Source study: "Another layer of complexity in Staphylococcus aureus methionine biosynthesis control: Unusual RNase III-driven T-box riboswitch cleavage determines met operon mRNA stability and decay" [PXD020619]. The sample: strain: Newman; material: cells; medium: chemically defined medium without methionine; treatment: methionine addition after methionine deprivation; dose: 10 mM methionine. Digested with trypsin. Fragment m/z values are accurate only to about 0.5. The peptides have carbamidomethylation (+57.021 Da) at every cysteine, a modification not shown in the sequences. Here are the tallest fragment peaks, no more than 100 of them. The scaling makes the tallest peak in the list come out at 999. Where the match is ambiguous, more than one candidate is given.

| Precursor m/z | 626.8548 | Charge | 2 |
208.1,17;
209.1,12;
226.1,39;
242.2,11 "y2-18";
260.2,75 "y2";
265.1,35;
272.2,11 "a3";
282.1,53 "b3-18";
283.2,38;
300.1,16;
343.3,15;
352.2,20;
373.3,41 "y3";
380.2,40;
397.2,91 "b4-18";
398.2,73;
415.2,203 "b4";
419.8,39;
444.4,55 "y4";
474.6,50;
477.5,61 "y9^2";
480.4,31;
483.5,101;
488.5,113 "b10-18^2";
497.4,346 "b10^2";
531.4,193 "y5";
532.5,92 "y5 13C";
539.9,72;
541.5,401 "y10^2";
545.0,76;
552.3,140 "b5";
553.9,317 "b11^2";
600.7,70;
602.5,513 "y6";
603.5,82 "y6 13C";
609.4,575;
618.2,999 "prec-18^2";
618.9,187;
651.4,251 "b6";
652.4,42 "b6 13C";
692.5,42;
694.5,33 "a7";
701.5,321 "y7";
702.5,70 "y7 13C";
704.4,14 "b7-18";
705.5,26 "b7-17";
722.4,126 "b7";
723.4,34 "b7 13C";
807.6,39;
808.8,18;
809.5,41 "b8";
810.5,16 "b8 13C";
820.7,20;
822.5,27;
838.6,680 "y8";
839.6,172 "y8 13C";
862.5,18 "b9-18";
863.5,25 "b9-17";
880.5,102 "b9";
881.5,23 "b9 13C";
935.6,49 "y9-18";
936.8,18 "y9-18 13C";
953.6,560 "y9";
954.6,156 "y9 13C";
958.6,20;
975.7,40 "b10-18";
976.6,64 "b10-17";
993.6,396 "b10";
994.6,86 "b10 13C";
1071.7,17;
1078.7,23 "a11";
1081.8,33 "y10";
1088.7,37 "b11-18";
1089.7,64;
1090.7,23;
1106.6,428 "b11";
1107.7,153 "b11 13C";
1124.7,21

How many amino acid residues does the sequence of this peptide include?
Its length is 12 residues.

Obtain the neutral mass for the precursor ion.
The expression (m/z − 1.00728) × 2 evaluates to 1251.695 Da.

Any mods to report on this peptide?
No.

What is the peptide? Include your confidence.
GNKDHVASALIK 0.99

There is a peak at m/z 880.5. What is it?
The identity of the m/z 880.5 peak is b9: the first 9 residues (GNKDHVASA), charge 1+.

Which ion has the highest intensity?
m/z 618.2: prec-18^2, the whole peptide after loss of water.

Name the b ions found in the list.
b4, b5, b6, b7, b8, b9, b10 and b11.

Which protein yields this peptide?
5-methyltetrahydropteroyltriglutamate--homocysteine methyltransferase (metE, A6QE38), residues 101 to 112.